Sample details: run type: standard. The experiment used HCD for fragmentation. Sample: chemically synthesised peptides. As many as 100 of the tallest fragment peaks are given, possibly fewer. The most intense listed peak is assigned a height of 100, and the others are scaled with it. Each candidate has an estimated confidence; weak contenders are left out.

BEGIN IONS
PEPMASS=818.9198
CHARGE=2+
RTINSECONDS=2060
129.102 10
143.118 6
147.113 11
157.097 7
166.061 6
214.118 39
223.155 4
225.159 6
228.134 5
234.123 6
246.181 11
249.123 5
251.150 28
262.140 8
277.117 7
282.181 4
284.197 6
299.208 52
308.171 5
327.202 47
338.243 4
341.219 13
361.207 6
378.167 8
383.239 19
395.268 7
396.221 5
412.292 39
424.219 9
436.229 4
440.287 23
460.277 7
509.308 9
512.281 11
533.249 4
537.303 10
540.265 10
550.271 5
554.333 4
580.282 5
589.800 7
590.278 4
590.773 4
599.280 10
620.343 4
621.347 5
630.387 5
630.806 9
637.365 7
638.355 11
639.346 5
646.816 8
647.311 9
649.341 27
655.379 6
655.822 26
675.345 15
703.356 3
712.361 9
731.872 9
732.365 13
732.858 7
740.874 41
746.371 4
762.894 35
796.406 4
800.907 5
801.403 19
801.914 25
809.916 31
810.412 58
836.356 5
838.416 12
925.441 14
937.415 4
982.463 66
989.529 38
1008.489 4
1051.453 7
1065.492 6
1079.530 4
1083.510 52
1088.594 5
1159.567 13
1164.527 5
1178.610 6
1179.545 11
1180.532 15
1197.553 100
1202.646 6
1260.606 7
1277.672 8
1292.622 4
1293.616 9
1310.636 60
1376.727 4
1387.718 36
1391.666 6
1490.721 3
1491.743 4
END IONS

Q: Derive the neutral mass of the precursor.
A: 1635.825 Da [(m/z − 1.00728) × 2].

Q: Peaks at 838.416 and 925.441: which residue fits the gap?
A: With a residue mass of 87.032, serine (S) matches the gap of 87.025.

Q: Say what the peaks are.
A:
147.113	y1
246.181	y2
383.239	y3
512.281	y4
675.345	y5
838.416	y6
925.441	y7
982.463	y8
1083.510	y9
1197.553	y10
599.280	y10 2+
1310.636	y11
655.822	y11 2+
712.361	y12 2+
740.874	y13 2+
157.097	b2
214.118	b3
327.202	b4
440.287	b5
554.333	b6
655.379	b7
1391.666	b13
1490.721	b14
1065.492	y9-H2O
533.249	y9-H2O 2+
1179.545	y10-H2O
1180.532	y10-NH3
590.278	y10-H2O 2+
1292.622	y11-H2O
1293.616	y11-NH3
646.816	y11-H2O 2+
647.311	y11-NH3 2+
703.356	y12-H2O 2+
731.872	y13-H2O 2+
732.365	y13-NH3 2+
537.303	b6-NH3
637.365	b7-H2O
638.355	b7-NH3
129.102	a2
299.208	a4
412.292	a5
809.916	parent-H2O 2+
810.412	parent-NH3 2+
228.134	int LN
284.197	int GLL
341.219	int LLN

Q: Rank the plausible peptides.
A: GVGLLNTGSYYEHVK (confidence 0.99)

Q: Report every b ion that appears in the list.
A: b2, b3, b4, b5, b6, b7, b13 and b14.

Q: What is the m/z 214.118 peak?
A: The peak at m/z 214.118 is the ion b3, which here means the first 3 residues (GVG), charge 1+.